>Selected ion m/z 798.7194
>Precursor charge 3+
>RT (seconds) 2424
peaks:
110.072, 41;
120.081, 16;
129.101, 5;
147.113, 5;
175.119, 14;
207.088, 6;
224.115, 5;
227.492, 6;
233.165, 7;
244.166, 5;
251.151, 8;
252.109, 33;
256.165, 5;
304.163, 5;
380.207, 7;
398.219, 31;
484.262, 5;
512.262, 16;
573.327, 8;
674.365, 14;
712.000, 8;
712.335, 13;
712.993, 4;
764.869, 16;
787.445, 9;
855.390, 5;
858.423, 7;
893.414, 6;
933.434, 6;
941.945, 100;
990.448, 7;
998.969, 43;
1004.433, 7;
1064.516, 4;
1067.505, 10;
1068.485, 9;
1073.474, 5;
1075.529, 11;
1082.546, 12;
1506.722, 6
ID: FLHNPAADQGFVGC[+57.0215]ALGSNIQR with a sodium ion in place of a proton (+21.982 Da); the site is not settled [0.40]
Identified fragments:
| m/z | ion |
|---|---|
| 110.072 | imm H |
| 120.081 | imm F |
| 175.119 | y1 |
| 224.115 | int HN-28 |
| 233.165 | a2 |
| 251.151 | int LH |
| 252.109 | int HN |
| 304.163 | int GFV |
| 380.207 | b3-18 |
| 398.219 | b3 |
| 512.262 | b4 |
| 674.365 | y6 |
| 712.000 | y20^3 |
| 712.335 | y20^3 13C |
| 787.445 | y7 |
| 893.414 | y17^2 |
| 933.434 | y18-17^2 |
| 941.945 | y18^2 |
| 990.448 | y19-17^2 |
| 998.969 | y19^2 |
| 1067.505 | y20^2 |
| 1073.474 | b10 |
| 1075.529 | y10 |
| 1506.722 | y14 |

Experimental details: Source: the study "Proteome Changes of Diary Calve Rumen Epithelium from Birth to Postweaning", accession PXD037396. The analysed material came from Bos taurus. The sample: strain: Holstein; material: rumen epithelium. Protease: trypsin. Instrument and fragmentation method: Q Exactive HF, HCD.